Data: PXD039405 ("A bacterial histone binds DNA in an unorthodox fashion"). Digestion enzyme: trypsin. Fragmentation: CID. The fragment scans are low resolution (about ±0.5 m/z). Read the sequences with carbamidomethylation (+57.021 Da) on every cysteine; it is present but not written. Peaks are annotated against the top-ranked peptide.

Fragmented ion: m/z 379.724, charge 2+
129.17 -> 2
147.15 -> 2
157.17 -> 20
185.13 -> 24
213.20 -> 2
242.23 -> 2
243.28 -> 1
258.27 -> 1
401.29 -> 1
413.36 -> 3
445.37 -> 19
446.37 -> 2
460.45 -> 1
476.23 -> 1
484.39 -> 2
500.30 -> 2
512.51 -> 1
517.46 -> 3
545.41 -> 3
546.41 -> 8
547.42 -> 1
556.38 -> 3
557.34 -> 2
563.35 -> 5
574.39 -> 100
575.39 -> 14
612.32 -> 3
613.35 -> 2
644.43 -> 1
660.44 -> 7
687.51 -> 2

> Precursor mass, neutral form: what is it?
From (m/z − 1.00728) × 2 we get 757.433 Da.

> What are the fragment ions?
574.39 -> y_5 | 185.13 -> b_2 | 157.17 -> a_2 | 445.37 -> y_4 | 575.39 -> y_5+i | 612.32 -> b_6 | 413.36 -> b_4 | 556.38 -> y_5-H2O | 147.15 -> y_1 | 446.37 -> y_4+i | 484.39 -> b_5

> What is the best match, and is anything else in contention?
  ALEVAQK (confidence 98%)